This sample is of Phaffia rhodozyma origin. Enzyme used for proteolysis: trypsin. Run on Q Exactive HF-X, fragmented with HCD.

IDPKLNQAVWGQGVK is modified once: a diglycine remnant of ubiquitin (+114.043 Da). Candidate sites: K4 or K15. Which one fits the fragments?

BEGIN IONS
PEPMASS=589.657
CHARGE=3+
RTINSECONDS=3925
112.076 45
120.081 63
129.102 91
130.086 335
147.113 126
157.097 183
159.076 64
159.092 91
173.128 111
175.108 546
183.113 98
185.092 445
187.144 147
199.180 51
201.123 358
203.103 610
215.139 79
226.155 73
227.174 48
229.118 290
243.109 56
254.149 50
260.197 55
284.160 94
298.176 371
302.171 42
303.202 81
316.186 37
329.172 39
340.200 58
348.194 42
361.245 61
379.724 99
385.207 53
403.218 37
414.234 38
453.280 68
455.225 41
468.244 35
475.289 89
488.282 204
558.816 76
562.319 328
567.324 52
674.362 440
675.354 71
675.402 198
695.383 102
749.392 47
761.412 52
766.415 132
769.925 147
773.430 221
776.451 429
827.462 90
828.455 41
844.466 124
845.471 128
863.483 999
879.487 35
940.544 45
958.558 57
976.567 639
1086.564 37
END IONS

K4 carries the modification: IDPK(+114.04)LNQAVWGQGVK. The site that agrees with y5 at 488.282, y6 at 674.362 and y7 at 773.430 is K4 and not K15.

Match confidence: almost certain, 99%
Peak identities:
147.11,y1
303.20,y3
488.28,y5
674.36,y6
773.43,y7
844.47,y8
1086.56,y10
769.93,y13(2+)
229.12,b2
129.10,y1-H2O
130.09,y1-NH3
414.23,y4-NH3
329.17,y6-NH3(2+)
761.41,y13-NH3(2+)
201.12,a2
298.18,a3
243.11,internal-GQG
453.28,internal-PK(+114.04)L
455.23,internal-DPK(+114.04)
567.32,internal-PK(+114.04)LN
695.38,internal-PK(+114.04)LNQ
766.42,internal-PK(+114.04)LNQA
159.09,immonium W
845.47,y8 13C
Likely interfering peptide: TTLSTLSNTLK (2+), giving b2 203.10, y2 260.20, b3 316.19, y3 361.25, b4 403.22, y4 475.29, y5 562.32, y6 675.40, y7 776.45, y8 863.48, y9 976.57